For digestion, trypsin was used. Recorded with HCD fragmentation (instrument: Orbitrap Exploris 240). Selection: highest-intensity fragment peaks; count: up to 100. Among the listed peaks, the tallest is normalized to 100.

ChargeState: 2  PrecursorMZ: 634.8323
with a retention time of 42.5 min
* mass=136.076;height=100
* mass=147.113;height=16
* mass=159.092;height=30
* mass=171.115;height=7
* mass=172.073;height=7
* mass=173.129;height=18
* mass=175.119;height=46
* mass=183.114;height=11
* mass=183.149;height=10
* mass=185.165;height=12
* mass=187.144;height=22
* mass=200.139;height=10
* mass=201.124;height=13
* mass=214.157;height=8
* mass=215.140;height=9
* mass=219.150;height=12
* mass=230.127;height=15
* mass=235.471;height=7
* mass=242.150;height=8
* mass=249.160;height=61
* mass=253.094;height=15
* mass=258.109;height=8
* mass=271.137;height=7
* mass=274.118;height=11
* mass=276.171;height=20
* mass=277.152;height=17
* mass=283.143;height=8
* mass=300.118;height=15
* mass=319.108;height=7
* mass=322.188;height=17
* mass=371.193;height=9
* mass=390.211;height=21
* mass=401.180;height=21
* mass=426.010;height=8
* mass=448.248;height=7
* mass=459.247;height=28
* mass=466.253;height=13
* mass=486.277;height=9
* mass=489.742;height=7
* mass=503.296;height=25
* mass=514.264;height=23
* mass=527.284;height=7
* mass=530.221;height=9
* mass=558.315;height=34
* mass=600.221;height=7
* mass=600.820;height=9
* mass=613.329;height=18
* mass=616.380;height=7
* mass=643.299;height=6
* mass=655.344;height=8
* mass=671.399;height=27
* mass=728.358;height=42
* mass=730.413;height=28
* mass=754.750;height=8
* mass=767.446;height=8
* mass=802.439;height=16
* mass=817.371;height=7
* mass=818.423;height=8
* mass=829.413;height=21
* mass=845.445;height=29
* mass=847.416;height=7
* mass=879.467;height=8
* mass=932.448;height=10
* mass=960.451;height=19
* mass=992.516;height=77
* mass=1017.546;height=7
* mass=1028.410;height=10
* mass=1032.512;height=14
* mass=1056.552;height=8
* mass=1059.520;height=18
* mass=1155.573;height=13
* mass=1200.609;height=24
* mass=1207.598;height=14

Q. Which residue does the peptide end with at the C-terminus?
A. Arginine, written R.

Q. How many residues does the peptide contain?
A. Its length is 10 residues.

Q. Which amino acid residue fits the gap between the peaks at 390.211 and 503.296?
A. The spacing of 113.085 matches leucine or isoleucine (L/I), whose residue mass is 113.084.

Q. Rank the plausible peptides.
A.
1. LYFDNLLSQR, 0.99

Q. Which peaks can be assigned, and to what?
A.
136.076  Y immonium
175.119  y1
249.160  a2
277.152  b2
390.211  y3
486.277  y4-NH3
503.296  y4
616.380  y5
730.413  y6
845.445  y7
879.467  b7
992.516  y8
1155.573  y9

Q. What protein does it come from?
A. Structural maintenance of chromosomes protein 6 (SMC6, Q96SB8), residues 943 to 952.